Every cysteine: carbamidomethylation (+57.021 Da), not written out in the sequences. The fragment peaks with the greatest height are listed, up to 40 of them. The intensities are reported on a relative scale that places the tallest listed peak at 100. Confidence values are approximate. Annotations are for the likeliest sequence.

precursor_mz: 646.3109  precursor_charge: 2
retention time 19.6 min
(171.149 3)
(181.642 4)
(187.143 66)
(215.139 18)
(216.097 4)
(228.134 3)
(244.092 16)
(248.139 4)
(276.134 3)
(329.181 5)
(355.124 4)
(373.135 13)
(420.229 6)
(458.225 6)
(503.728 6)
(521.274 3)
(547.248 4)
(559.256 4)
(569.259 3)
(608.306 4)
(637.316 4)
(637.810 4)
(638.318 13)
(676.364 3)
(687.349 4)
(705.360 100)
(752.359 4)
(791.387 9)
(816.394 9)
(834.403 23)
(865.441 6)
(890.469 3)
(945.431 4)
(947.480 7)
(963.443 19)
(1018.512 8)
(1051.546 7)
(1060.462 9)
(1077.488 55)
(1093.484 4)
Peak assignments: 420.229 y3 | 521.274 y4 | 608.306 y5 | 705.360 y6 | 834.403 y7 | 963.443 y8 | 1077.488 y9 | 215.139 b2 | 329.181 b3 | 458.225 b4 | 687.349 y6-H2O | 816.394 y7-H2O | 945.431 y8-H2O | 1060.462 y9-NH3 | 569.259 b5-H2O | 187.143 a2 | 216.097 internal NE-CO | 228.134 internal LN | 244.092 internal NE | 355.124 internal NEE-H2O | 373.135 internal NEE | 559.256 internal PSTCL
Match: TLNEEPSTCLK
Estimated probability: 99%
Mods: only the fixed ones
Formula: C53H90N14O21S
Theoretical neutral mass: 1290.6126 Da
Precursor error: -4.1 ppm
Intensity explained: 80%
Bonds covered: 7 of 10
Source protein: E3 ubiquitin-protein ligase PEP5 (PEP5, P12868)
Location: 793-803
Peptide ends: one end was not made by the enzyme
Order not shown by the fragments: T1-L2, C9-K11

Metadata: The sample comes from Saccharomyces cerevisiae. Conditions of this sample: strain: BY4741; material: isolated vacuoles; genotype: vps35 deletion; time: stationary phase. Protein cleavage by trypsin. The spectra come from Orbitrap Eclipse, and fragmentation was by HCD.